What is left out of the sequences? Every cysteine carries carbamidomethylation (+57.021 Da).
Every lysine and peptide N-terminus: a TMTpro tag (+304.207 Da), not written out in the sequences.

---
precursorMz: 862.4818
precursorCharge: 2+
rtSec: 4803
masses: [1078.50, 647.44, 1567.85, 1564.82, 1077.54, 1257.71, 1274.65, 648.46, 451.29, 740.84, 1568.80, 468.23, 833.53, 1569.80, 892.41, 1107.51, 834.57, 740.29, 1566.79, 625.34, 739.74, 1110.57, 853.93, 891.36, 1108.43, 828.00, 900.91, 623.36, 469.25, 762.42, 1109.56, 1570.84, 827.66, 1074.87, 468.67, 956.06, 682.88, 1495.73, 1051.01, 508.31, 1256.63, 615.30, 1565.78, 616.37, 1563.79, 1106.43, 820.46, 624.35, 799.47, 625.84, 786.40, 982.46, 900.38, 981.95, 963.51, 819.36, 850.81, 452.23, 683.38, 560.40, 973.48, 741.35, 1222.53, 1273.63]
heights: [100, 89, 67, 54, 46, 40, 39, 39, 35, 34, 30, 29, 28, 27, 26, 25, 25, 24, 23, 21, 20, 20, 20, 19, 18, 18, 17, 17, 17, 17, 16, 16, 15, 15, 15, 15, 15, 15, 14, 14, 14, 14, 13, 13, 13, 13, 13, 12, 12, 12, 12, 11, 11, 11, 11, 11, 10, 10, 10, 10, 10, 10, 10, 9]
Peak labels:
* 451.29 = y1 +K
* 647.44 = y3 +PV
* 833.53 = y5 +GE
* 1109.56 = y7 +FE
* 1256.63 = y8 +F
* 468.23 = b1 +Y
* 615.30 = b2 +F
* 762.42 = b3 +F
* 891.36 = b4 +E
* 1077.54 = b6 +GE
* 1273.63 = b8 +PV
* 452.23 = y1 iso1
* 648.46 = y3 iso1
Best hit: YFFEGEPVK
How sure: 99%
PTMs: only the fixed ones
Elemental formula: C71[13C]14H124N12[15N]4O21
Monoisotopic mass: 1722.9478 Da
Mass error: +0.7 ppm
Cleavages seen: 6 of 8
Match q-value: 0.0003
Protein: Leucine--tRNA ligase (leuS, A0A291Q861)
Position in protein: 721-729
Taxon: Streptomyces formicae
Residues whose order the peaks leave open: G5-E6, P7-V8

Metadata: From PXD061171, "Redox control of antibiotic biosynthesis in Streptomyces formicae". Sample organism: Streptomyces formicae. Recorded for this sample: material: whole-cell biomass; medium: SFM agar; time: 5 days growth. For digestion, trypsin was used. Instrument: Orbitrap Eclipse; fragmentation: CID. MS2 resolution: low (0.5 m/z tolerance).